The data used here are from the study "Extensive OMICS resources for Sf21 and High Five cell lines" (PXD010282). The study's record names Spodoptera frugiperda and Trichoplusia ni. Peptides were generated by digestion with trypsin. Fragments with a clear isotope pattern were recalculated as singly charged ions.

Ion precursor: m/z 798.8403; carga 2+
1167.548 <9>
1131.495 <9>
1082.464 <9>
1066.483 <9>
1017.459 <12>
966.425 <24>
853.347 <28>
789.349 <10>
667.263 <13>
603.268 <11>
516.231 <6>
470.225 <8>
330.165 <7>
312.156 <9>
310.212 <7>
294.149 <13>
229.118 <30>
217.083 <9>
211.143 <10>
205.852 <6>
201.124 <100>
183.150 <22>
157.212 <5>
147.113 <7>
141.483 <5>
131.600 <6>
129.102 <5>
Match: DLTDADLWDEEM[+15.9949]K
Match confidence: almost certain
Runners-up: none
Molecular formula: C67H101N15O28S | Mass error: -0.0 ppm | Bonds covered: 8 of 12 | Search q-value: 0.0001 | Species: Trichoplusia ni | Observed mass: 1595.666 Da
What each peak is: 147.113 = y1; 294.149 = y2; 667.263 = y5; 853.347 = y6; 966.425 = y7; 229.118 = b2; 330.165 = b3; 516.231 = b5; 129.102 = y1-H2O; 603.268 = y5-CH4SO; 789.349 = y6-CH4SO; 1017.459 = y8-CH4SO; 312.156 = b3-H2O; 201.124 = a2; 217.083 = internal TD